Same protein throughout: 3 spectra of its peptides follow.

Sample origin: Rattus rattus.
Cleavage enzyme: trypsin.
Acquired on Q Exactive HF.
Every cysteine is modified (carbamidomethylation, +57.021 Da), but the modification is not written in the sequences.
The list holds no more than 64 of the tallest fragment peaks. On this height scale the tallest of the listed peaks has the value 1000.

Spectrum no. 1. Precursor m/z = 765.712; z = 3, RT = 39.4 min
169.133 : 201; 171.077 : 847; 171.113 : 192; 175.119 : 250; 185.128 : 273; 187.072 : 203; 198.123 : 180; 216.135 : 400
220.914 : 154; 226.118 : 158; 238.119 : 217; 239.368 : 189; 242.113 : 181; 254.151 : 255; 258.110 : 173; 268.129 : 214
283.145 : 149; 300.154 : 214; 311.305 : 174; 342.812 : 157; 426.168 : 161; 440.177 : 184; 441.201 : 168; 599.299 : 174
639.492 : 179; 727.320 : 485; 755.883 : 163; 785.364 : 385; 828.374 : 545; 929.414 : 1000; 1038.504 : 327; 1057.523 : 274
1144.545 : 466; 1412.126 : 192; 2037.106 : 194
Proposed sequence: ALDFHNSPVGISKTTGFCTSR
Posterior probability: 99%
Not ruled out: none in contention
Fragment assignments: 171.113: int. GI; 175.119: y1; 185.128: b2; 198.123: int. SK-H2O; 216.135: int. SK; 254.151: int. PVG; 300.154: b3; 727.320: y6; 755.883: y14^2; 785.364: b7; 828.374: y7; 929.414: y8; 1038.504: b10; 1057.523: y9; 1144.545: y10

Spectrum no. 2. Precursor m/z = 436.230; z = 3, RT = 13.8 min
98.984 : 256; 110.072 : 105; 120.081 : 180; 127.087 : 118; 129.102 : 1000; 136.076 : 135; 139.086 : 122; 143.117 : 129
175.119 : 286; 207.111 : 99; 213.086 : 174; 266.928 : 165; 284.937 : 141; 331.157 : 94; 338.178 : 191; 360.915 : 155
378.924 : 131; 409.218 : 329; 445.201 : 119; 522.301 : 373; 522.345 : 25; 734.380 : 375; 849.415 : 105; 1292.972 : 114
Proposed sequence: KNSKDPDIAYR
Posterior probability: 99%
Not ruled out: none in contention
Fragment assignments: 136.076: immonium Y; 175.119: y1; 331.157: int. SKD; 338.178: y2; 409.218: y3; 445.201: int. NSKD; 522.301: y4; 734.380: y6; 849.415: y7

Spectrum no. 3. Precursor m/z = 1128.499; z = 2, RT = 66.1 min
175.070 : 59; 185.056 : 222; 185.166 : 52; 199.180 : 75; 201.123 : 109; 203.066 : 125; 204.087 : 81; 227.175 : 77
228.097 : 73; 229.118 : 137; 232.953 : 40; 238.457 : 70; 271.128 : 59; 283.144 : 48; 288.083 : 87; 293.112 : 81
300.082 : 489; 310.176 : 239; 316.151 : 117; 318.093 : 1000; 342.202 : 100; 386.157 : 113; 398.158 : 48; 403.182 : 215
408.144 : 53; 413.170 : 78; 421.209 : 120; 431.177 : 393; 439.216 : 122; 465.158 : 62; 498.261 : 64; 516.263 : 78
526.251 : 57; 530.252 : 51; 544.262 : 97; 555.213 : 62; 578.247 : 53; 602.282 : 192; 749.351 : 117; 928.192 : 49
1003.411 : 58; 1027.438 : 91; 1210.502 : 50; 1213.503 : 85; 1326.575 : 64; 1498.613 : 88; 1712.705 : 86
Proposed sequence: DSDLLVDGDLGEYDFYEYK
Posterior probability: 99%
Not ruled out: none in contention
Fragment assignments: 175.070: a2; 185.056: b2-H2O; 199.180: int. LL-CO; 201.123: int. DL-CO; 203.066: b2; 227.175: int. LL; 229.118: int. DL; 288.083: int. DGD; 293.112: int. EY; 300.082: b3-H2O; 310.176: y2; 316.151: int. SDL; 318.093: b3; 342.202: int. DLL; 403.182: a4; 413.170: b4-H2O; 421.209: y3-H2O; 431.177: b4; 439.216: y3; 465.158: int. GEYD; 516.263: a5; 526.251: b5-H2O; 544.262: b5; 602.282: y4; 749.351: y5; 1027.438: y7; 1213.503: y9; 1326.575: y10

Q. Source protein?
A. Collagen alpha-1(XI) chain (Col11a1, P20909, Rattus norvegicus).